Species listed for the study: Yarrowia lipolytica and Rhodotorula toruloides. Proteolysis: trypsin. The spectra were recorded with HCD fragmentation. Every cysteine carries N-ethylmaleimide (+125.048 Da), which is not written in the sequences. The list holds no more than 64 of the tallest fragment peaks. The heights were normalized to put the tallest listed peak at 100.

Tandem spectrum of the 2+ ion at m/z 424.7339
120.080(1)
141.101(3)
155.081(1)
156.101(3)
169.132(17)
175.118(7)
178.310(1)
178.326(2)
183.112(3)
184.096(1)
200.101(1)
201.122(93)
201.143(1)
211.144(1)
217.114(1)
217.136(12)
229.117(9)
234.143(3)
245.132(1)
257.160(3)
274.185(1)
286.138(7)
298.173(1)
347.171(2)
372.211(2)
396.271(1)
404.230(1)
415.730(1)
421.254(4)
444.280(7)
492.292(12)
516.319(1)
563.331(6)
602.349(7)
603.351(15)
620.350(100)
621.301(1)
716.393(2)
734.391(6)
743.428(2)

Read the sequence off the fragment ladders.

The uncharged mass of the precursor at m/z 424.7339 (2+) is 847.453 Da.

The y ions, taken from the C-terminus, build up from water plus a proton (19.018):
y1 175.118: +156.100 = R
y2 274.185: +99.067 = V
y3 421.254: +147.069 = F
y4 492.292: +71.038 = A
y5 563.331: +71.039 = A
y6 620.350: +57.019 = G
Beyond the last y ion, up to the whole peptide (MH+): 228.11 = a gap consistent with D + L/I, or E + V, or M + P

Series: b; read from: N-terminus; start: a proton (1.007):
b2 229.117: +228.110 = a gap consistent with D + L/I, or E + V, or M + P
b3 286.138: +57.021 = G

Together the steps give [228.110 Da]GAAFVR, with each open stretch written as its mass.

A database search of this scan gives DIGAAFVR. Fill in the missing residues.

Gap 228.110 -> DI (228.111)
Its calculated mass is 847.455 Da, and the precursor gives 847.453.

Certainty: 99%
Fragment annotation: 620.350 -> y6, 201.122 -> a2, 492.292 -> y4, 229.117 -> b2, 175.118 -> y1, 286.138 -> b3, 563.331 -> y5, 421.254 -> y3, 257.160 -> y2-NH3, 347.171 -> GAAF internal, 120.080 -> imm(F), 415.730 -> precursor-H2O 2+, 274.185 -> y2, 404.230 -> y3-NH3, 200.101 -> GAA internal